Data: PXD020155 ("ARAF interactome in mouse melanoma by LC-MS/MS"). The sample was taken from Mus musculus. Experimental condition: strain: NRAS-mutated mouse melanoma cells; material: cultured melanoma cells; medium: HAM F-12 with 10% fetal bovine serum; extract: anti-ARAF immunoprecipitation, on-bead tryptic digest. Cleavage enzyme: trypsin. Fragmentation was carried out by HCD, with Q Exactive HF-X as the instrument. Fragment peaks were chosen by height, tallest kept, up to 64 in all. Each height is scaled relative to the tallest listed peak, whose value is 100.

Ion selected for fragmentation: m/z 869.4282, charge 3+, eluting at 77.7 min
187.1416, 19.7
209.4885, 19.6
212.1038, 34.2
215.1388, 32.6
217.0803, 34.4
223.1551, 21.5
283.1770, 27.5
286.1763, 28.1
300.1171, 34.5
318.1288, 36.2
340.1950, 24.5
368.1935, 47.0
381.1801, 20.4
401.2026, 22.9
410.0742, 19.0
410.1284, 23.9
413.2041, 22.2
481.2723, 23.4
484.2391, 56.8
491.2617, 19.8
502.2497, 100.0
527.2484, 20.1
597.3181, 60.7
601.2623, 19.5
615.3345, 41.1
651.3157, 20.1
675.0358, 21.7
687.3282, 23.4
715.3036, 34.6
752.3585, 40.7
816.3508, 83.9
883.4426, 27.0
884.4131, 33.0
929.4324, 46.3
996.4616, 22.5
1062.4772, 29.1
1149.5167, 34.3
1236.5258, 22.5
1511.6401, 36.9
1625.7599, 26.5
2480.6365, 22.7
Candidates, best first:
1. TDTIAIPNGVITSSSGYITNGYM(ox)SK, 99%
PTMs: oxidation on M23
Elemental formula: C112H180N28O41S
Calculated monoisotopic mass: 2605.2581 Da
Mass error: +1.8 ppm
Cleavages seen: 13 of 24
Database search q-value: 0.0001
Protein match: FMR1-interacting protein NUFIP2 (Nufip2, Q5F2E7)
Position in protein: 182-206
Measured neutral mass: 2605.263 Da
Annotation: y3 = 381.1801; y5 = 601.2623; y6 = 715.3036; y7 = 816.3508; y8 = 929.4324; y10 = 1149.5167; y11 = 1236.5258; y14 = 1511.6401; y19++ = 996.4616; b2 = 217.0803; b3 = 318.1288; b5 = 502.2497; b6 = 615.3345; b9 = 883.4426; b3-H2O = 300.1171; b4-H2O = 413.2041; b5-H2O = 484.2391; b6-H2O = 597.3181; internal-TI-CO = 187.1416; internal-PN = 212.1038; internal-TI = 215.1388; internal-TIA = 286.1763; internal-PNGV = 368.1935; internal-DTIA = 401.2026; internal-PNGVI = 481.2723